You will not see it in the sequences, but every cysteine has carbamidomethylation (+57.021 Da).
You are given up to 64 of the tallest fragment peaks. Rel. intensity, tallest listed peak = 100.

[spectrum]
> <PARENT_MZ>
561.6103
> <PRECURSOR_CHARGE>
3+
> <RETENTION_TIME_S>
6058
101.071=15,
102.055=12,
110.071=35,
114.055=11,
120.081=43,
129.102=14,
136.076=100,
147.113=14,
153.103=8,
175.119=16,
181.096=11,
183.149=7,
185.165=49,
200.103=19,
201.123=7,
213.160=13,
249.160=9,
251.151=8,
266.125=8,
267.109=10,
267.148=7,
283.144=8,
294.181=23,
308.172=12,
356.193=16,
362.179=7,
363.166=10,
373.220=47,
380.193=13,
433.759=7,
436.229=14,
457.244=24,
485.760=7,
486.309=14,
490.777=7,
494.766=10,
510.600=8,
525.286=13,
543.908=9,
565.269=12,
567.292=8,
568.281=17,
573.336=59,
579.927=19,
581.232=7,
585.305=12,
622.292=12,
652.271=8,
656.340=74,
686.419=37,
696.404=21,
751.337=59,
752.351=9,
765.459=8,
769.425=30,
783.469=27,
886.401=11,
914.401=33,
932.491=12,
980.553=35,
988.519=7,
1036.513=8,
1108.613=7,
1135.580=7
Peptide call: VAHQEGEYLAQYFK (prob. 0.99)
Theoretical neutral mass: 1681.8100 Da; Explained intensity: 53%; Bonds covered: 11 of 13; Organism: Saccharomyces cerevisiae; Neutral mass: 1681.809 Da; Specificity: one end was not made by the enzyme
Marked peaks: immonium Y = 136.076 | y_5 = 656.340 | b_7 = 751.337 | immonium F = 120.081 | immonium H = 110.071 | b_8 = 914.401 | y_6 = 769.425 | y_3 = 457.244 | y_2 = 294.181 | internal-AQ = 200.103 | y_4-NH3 = 568.281 | immonium Q = 101.071 | y_1 = 147.113 | b_4 = 436.229 | y_1-H2O = 129.102 | b_5 = 565.269 | b_6 = 622.292 | y_7 = 932.491 | b_3 = 308.172 | immonium E = 102.055 | y_4 = 585.305 | a_8 = 886.401 | internal-AQY = 363.166 | internal-HQ = 266.125 | y_4-H2O = 567.292 | b_2-H2O = 153.103 | b_5 2+ = 283.144

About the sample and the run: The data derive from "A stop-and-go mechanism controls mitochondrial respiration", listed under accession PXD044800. Sample organism: Saccharomyces cerevisiae. Conditions of this sample: material: mitochondria. Digestion of the proteins employed trypsin. Mass spectrometer: Orbitrap Exploris 480.